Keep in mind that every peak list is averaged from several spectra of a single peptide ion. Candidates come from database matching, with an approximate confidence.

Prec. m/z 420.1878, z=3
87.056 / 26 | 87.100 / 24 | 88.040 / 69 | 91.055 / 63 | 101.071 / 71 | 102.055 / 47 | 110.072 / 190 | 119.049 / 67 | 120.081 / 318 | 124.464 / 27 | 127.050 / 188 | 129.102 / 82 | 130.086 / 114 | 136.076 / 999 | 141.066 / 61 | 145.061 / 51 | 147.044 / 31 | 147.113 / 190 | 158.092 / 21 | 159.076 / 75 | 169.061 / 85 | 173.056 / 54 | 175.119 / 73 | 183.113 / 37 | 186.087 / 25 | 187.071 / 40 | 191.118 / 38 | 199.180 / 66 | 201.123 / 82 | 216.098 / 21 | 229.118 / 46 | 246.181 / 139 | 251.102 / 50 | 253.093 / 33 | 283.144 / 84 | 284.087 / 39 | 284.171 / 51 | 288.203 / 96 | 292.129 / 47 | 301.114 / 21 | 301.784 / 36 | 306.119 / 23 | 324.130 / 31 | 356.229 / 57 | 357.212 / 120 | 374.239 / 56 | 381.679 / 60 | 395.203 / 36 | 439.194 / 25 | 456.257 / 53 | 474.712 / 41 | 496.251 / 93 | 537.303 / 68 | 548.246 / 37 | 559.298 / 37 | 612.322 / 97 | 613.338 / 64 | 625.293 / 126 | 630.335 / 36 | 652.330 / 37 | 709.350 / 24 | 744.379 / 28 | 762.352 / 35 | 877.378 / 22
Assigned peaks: {"136.076": "imm(Y)", "120.081": "imm(F)", "110.072": "imm(H)", "625.293": "y5", "496.251": "y4", "283.144": "a2", "159.076": "internal-TG", "88.040": "imm(D)", "141.066": "internal-TG-H2O", "381.679": "y6++", "102.055": "imm(E)", "474.712": "y8++", "187.071": "internal-AD", "548.246": "y9++", "395.203": "y3", "762.352": "y6", "253.093": "internal-DH", "324.130": "internal-ADH", "439.194": "y7++", "877.378": "y7"}
Top hit: YFADHETGRY (almost certain, 99%)
Backbone bonds with an ion: 7 of 9
From protein: Phosphoribosylformylglycinamidine synthase (purL, P15254)
Order taken from the database: G8-Y10

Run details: Material from Escherichia coli was analysed. Acquired with HCD fragmentation.